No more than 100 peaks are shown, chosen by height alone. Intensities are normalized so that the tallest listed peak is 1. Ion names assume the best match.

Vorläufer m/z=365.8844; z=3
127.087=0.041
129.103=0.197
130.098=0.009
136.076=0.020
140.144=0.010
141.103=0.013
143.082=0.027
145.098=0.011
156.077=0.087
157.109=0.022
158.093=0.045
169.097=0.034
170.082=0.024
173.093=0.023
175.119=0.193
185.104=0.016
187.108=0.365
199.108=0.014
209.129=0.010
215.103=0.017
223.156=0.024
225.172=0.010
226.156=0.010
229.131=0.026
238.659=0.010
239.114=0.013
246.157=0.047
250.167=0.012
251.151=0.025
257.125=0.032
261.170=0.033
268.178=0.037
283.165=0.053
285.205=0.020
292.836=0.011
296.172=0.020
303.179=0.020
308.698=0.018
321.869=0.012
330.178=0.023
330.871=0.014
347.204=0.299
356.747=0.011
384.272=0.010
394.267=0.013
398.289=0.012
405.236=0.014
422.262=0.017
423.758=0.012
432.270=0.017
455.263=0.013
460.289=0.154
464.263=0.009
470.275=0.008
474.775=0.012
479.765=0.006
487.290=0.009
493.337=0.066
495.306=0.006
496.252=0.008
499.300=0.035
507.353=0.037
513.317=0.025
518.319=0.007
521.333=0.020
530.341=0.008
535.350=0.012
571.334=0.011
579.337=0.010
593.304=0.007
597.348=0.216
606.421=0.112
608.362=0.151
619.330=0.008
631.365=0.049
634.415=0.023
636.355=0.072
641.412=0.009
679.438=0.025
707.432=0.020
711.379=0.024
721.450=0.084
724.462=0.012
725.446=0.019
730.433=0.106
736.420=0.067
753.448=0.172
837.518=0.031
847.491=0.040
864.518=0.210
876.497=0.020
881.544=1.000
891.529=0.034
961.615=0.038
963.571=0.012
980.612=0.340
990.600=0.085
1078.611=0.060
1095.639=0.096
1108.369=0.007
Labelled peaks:
175.119 → y_1+ +R
246.157 → y_2+ +A
347.204 → y_3+ +T
460.289 → y_4+ +I
597.348 → y_5+ +H
753.448 → y_6+ +R
881.544 → y_7+ +K
980.612 → y_8+ +V
215.103 → b_2+ +DV
499.300 → b_4+ +KR
636.355 → b_5+ +H
157.109 → y_1-H2O+
158.093 → y_1-NH3+
229.131 → y_2-NH3+
330.178 → y_3-NH3+
579.337 → y_5-H2O+
736.420 → y_6-NH3+
864.518 → y_7-NH3+
432.270 → y_7-H2O++
619.330 → b_5-NH3+
187.108 → a_2+
608.362 → a_5+
1095.639 → p+
145.098 → int TA-CO
173.093 → int TA
223.156 → int HI-CO
251.151 → int HI
285.205 → int KR
384.272 → int VKR
422.262 → int KRH
521.333 → int VKRH
535.350 → int KRHI
Proposed sequence: DVKRHITAR - 0.99
Modifications: none | Molecular formula: C46H82N18O13 | Monoisotopic mass: 1094.6309 Da | Precursor mass error: +0.5 ppm | Share of listed intensity explained: 66% | Bonds covered: 8 of 8 | From protein: Dedicator of cytokinesis protein 4 (DOCK4, Q8N1I0) | Organism: Homo sapiens | Neutral mass: 1094.631 Da

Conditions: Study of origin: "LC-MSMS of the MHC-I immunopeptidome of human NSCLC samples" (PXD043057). Sampled organism(s): Homo sapiens. Undigested sample; no protease applied. Measurements were performed with orbitrap as the instrument.